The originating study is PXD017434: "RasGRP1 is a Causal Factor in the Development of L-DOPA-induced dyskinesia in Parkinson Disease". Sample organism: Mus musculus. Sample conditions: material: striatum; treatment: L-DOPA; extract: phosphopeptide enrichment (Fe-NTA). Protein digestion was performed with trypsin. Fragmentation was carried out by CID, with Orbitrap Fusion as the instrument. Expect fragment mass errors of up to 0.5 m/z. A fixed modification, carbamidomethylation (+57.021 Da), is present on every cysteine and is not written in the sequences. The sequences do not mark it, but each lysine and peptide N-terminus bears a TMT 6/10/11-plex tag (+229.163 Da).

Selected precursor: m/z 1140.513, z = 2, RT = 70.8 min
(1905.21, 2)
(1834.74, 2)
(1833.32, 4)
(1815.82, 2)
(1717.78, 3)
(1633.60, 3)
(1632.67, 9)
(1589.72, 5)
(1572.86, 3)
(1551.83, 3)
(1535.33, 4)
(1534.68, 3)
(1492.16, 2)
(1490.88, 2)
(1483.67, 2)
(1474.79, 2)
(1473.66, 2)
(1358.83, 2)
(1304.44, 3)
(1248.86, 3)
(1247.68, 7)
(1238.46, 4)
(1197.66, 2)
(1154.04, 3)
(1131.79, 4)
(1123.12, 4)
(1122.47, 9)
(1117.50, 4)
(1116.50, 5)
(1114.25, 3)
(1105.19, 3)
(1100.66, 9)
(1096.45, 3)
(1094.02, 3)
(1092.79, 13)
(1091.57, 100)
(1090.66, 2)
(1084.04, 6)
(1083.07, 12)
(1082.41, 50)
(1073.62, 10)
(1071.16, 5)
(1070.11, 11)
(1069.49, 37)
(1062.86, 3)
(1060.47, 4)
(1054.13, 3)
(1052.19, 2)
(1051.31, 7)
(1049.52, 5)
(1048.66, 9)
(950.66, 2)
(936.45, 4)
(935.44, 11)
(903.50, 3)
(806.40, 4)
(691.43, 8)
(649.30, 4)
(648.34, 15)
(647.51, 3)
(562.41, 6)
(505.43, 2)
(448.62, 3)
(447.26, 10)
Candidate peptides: {"ESSDSTNTT[Phospho]IEDEDAK": "85%", "ESSDSTNT[Phospho]TIEDEDAK": "5%"}
These differ only in where the modification sits.
Modifications: phosphorylation on T9
Molecular formula: C83[13C]8H149N20[15N]2O43P
Theoretical neutral mass: 2279.0096 Da
Protein's organism: Mus musculus
Measured neutral mass: 2279.011 Da
Residues the ladder does not order: E1-S2, S3-D4, S5-T9, A15-K16
Peak identities, taking the likeliest candidate: y2 at 447.26 | a3 at 505.43 | y3 at 562.41 | b4 at 648.34 | b4+i at 649.30 | y4 at 691.43 | y5 at 806.40 | y6 at 935.44 | y6+i at 936.45 | y7 at 1048.66 | y7+i at 1049.52 | p-H3PO4²⁺ at 1091.57 | b10-H3PO4 at 1247.68 | b10-H3PO4+i at 1248.86 | b11 at 1474.79 | y12-H3PO4 at 1534.68 | b12 at 1589.72 | y12 at 1632.67 | y12+i at 1633.60 | b14-H2O at 1815.82 | y14 at 1834.74